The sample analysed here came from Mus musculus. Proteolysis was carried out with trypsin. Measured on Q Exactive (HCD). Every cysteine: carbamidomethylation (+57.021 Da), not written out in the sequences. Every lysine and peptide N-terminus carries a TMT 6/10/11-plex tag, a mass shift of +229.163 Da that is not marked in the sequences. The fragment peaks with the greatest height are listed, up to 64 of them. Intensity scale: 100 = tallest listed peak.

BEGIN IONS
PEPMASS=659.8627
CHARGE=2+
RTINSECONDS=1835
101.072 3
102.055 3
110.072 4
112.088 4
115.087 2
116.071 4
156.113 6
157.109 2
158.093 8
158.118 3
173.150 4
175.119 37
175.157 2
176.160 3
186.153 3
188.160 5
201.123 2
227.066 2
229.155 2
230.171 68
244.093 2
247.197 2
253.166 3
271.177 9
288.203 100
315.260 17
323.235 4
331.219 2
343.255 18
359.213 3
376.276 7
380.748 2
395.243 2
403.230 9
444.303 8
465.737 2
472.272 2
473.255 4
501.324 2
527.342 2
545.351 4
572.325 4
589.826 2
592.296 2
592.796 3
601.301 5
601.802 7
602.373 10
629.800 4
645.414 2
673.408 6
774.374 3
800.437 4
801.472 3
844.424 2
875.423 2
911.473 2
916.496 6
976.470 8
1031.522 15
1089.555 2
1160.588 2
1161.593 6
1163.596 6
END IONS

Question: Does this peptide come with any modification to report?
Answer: No, there is none to report.

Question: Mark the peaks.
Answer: y1 +R = 175.119 | y2 +L = 288.203 | y3 +D = 403.230 | y7 = 774.374 | y8 +T = 875.423 | y9 +T = 976.470 | b1 +I = 343.255 | b2 +T = 444.303 | b3 +T = 545.351 | b4 +G = 602.373 | b5 +A = 673.408 | b6 +Q = 801.472 | b7 +D = 916.496 | b8 +D = 1031.522 | y1-H2O = 157.109 | y1-NH3 = 158.093 | y2-NH3 = 271.177 | b3-H2O = 527.342 | a1 = 315.260 | a5 = 645.414 | internal QD = 244.093 | Imm-Q = 101.072 | Imm-R-NH3 = 112.088 | whole tag = 230.171

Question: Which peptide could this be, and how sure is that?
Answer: {"ITTGAQDDLR": "99%"}

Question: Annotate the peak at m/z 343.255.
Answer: The peak at m/z 343.255 comes from b1, that is, the first residue (I), charge 1+.

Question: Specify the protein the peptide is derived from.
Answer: Mitochondrial inner membrane m-AAA protease component AFG3L1 (Afg3l1, Q920A7), residues 634 to 643; number of other genes with the same peptide: 1.

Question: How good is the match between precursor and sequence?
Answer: Calculation gives m/z 659.8618, hence an error of +1.3 ppm.

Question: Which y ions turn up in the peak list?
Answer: y1, y2, y3, y7, y8 and y9.